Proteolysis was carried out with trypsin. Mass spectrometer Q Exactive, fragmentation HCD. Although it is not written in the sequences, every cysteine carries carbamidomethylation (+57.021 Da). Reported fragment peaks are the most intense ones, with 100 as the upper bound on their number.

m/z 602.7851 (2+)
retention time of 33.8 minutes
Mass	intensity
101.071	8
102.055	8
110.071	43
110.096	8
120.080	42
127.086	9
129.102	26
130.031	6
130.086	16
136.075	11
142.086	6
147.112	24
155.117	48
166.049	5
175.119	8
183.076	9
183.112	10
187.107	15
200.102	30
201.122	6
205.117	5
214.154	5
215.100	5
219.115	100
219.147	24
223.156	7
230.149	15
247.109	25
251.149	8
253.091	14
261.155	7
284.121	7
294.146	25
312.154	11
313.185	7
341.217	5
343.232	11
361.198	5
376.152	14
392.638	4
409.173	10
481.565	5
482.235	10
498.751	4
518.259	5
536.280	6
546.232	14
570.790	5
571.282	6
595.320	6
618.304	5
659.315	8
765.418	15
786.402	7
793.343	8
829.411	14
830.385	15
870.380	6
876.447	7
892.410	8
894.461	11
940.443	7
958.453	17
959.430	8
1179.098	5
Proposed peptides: {"M(ox)VEGLLHDM(ox)K": 0.99}
PTMs: oxidation on M1 and oxidation on M9
Elemental formula: C50H85N13O17S2
Calculated monoisotopic mass: 1203.5628 Da
Error: -5.9 ppm
Matched intensity: 51%
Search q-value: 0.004
Residues whose order the peaks leave open: M1-V2, G4-L5
Peak annotations: 102.06 E immonium; 110.07 H immonium; 129.10 y1-H2O; 130.09 y1-NH3; 147.11 y1; 183.11 b2-CH4SO; 219.12 a2; 230.15 y2-CH4SO; 247.11 b2; 294.15 y2; 312.15 b3-CH4SO; 376.15 b3; 409.17 y3; 482.24 y4-CH4SO; 546.23 y4; 570.79 prec-CH4SO²⁺; 595.32 y5-CH4SO; 659.32 y5; 765.42 y7-CH4SO; 829.41 y7; 894.46 y8-CH4SO; 940.44 y8-H2O; 958.45 y8